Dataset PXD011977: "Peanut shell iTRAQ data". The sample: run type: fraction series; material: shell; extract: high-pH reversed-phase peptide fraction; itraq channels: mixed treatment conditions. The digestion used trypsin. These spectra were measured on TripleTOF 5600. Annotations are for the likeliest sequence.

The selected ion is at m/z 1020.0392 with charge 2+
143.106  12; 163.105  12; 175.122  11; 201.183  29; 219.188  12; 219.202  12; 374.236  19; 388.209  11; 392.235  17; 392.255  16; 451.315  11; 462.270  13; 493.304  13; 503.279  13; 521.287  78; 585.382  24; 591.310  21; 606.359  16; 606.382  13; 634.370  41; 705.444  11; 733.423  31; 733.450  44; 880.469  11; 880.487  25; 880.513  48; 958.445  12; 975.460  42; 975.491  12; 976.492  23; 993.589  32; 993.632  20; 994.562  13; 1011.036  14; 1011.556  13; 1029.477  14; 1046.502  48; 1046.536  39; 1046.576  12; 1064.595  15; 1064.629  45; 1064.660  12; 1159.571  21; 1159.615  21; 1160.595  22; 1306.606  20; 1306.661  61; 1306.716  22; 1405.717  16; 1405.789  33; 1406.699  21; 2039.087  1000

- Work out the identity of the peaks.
  y1 = 175.12; y4 = 462.27; y5 = 591.31; y9 = 975.46; y10 = 1046.50; y11 = 1159.62; y12 = 1306.66; y13 = 1405.72; b1 = 392.24; b2 = 521.29; b3 = 634.37; b4 = 733.45; b5 = 880.51; b6 = 993.59; b7 = 1064.63; y9-NH3 = 958.45; y10-NH3 = 1029.48; b2-H2O = 503.28; a2 = 493.30; a3 = 606.38; a4 = 705.44; p-H2O²⁺ = 1011.04; p-NH3²⁺ = 1011.56; p = 2039.09; y13 iso1 = 1406.70

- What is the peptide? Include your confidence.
  [+304.2054]-SEIVFIAPTGEEISSR
How sure: 99%

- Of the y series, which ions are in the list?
  y1, y4, y5, y9, y10, y11, y12 and y13.

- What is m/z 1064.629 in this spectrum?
  The annotation at m/z 1064.629 is b7, which stands for the first 7 residues (SEIVFIA), charge 1+.